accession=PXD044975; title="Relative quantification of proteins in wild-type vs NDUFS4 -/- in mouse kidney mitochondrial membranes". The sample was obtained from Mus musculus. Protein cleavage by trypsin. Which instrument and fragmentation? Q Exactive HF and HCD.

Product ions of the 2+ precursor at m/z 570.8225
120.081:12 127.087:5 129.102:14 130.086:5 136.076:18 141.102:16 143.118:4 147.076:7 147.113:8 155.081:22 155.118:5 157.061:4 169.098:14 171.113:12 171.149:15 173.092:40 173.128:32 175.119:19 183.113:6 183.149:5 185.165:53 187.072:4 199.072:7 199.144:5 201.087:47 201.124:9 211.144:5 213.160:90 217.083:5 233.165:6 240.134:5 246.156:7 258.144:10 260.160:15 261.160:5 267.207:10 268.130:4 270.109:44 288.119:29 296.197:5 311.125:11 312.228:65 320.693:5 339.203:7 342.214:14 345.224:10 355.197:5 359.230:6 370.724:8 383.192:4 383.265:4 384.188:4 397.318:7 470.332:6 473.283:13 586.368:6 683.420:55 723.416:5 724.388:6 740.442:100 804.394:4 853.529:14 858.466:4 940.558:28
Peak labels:
y7: 740.442
y6: 683.420
b2: 201.087
b3-H2O: 270.109
a2: 173.092
internal SL-CO: 173.128
b3: 288.119
y9: 940.558
internal GP: 155.081
y1: 175.119
y6++: 342.214
y8: 853.529
y4: 473.283
internal LG: 171.113
y3: 345.224
internal SLG: 258.144
internal SL: 201.124
y7++: 370.724
internal PLQ: 339.203
y2: 246.156
internal ES-H2O: 199.072
y5: 586.368
internal SL-H2O: 183.113
internal PL: 211.144
internal SLGP: 355.197
internal PL-CO: 183.149
internal GP-CO: 127.087
internal ES: 217.083
internal SLG-H2O: 240.134
y7-NH3: 723.416
b4-H2O: 383.192
internal LG-CO: 143.118
Match: AESLGPLQVAR (prob. 0.99)
Molecular formula: C49H85N15O16 | Calculated mass: 1139.6299 Da | Precursor mass error: +0.5 ppm | Explained intensity: 57% | Cleavages seen: 9 of 10 | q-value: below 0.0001 | Neutral mass: 1139.630 Da | Stretches of unproven order: A1-E2